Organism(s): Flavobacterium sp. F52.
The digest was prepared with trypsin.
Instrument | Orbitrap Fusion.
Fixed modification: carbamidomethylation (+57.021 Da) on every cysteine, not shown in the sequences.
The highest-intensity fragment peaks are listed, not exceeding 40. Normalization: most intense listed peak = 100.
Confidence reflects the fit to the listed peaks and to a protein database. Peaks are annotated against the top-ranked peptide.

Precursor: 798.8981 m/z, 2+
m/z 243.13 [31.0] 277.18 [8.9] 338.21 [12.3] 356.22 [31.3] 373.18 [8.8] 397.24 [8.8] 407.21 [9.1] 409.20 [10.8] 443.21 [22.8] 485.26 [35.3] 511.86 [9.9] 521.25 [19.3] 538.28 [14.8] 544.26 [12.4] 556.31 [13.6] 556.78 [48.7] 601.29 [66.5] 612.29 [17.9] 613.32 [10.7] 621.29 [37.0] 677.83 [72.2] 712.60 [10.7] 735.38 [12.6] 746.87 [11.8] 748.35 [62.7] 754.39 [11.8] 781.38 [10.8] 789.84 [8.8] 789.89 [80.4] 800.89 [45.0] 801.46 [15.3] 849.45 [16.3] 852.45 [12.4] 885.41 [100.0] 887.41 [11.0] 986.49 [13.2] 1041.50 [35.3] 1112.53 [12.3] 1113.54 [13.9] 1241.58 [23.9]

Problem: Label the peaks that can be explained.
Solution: 407.21 = y3 +MTR | 544.26 = y4 +H | 601.29 = y5 +G | 748.35 = y6 +F | 885.41 = y7 +H | 443.21 = y7(2+) | 1041.50 = y9 +GV | 521.25 = y9(2+) | 1112.53 = y10 +A | 556.78 = y10(2+) | 1241.58 = y11 +E | 621.29 = y11(2+) | 677.83 = y12(2+) +L | 243.13 = b2 +EL | 356.22 = b3 +L | 485.26 = b4 +E | 613.32 = b6 +AG | 849.45 = b8 +VH | 612.29 = y11-18(2+) | 338.21 = b3-18 | 538.28 = b5-18 | 789.89 = p-18(2+) | 1113.54 = y10 M+1

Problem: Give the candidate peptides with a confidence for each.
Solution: ELLEAGVHFGHMTR
Match probability: 0.99

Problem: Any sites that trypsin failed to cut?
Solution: No missed sites.